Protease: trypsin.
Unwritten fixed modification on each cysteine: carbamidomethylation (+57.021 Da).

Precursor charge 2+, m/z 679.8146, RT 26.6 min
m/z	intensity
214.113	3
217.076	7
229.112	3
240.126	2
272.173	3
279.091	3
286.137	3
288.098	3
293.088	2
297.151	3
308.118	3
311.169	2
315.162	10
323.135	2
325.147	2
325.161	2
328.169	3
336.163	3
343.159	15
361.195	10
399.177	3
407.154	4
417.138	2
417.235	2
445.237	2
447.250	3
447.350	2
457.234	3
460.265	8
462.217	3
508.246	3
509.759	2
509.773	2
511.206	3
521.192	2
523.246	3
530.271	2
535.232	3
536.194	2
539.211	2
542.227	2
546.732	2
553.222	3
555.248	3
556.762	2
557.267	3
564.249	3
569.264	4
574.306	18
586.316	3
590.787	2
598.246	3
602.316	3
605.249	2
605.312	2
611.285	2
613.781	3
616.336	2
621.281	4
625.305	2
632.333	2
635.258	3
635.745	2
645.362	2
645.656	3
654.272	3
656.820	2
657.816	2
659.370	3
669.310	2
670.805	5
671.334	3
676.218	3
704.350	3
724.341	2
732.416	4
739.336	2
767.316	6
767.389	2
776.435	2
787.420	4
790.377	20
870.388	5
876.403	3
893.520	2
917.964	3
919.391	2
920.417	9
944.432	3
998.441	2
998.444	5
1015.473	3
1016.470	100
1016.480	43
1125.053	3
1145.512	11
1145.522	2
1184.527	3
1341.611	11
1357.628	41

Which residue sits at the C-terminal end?
Arginine (R).

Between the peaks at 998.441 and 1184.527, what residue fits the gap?
With a residue mass of 186.079, tryptophan (W) matches the gap of 186.086.

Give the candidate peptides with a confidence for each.
GGVEPQ[Deamidated]SENVWR
Confidence in the match: 98%
Other contenders: n/a

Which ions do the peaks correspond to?
286.14 is int(GVE), 325.15 is b4-H2O, 343.16 is b4, 361.20 is y2, 460.27 is y3, 564.25 is y9-H2O^2, 569.26 is b6, 574.31 is y4, 670.81 is p-H2O^2, 767.32 is b8-H2O, 790.38 is y6, 998.44 is b10, 1016.48 is y8, 1145.52 is y9, 1184.53 is b11

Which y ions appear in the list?
y2, y3, y4, y6, y8 and y9.

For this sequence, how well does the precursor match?
The m/z should be 679.8204 in theory, so the error is -8.5 ppm.